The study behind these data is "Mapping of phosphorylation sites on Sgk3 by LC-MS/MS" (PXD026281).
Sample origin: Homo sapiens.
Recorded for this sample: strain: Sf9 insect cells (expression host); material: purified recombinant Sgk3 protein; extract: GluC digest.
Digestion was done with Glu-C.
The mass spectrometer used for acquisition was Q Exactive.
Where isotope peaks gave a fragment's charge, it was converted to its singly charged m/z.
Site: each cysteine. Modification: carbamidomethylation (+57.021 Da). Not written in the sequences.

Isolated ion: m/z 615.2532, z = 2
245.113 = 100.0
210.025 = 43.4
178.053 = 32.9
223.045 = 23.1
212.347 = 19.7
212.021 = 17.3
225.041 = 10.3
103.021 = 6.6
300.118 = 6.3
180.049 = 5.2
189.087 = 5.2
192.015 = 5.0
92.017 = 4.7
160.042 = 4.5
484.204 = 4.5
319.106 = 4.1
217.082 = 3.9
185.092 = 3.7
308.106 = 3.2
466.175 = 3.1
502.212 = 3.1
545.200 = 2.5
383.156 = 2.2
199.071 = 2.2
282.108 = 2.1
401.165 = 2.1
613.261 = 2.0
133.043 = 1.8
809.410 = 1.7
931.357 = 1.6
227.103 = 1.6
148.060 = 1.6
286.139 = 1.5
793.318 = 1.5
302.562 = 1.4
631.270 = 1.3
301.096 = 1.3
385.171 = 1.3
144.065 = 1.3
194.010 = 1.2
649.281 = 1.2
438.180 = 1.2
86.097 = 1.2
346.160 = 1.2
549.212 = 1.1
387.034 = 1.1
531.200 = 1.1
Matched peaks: y1 at 148.060, y2 at 245.113, y3 at 346.160, b2 at 217.082, y2-H2O at 227.103, y4-H2O at 385.171, y5-H2O at 545.200, y7-H2O at 793.318, b2-H2O at 199.071, b3-H2O at 300.118, b4-H2O at 401.165, b5-H2O at 502.212, b6-H2O at 649.281, a2 at 189.087, int(CGT-H2O) at 301.096, int(CGT) at 319.106, int(TFCG) at 466.175, imm(C(cam)) at 133.043
Assignment: DTTTTFCGTPE (90%)
Molecular formula: C50H76N12O22S
Theoretical neutral mass: 1228.4918 Da
Protein's organism: Homo sapiens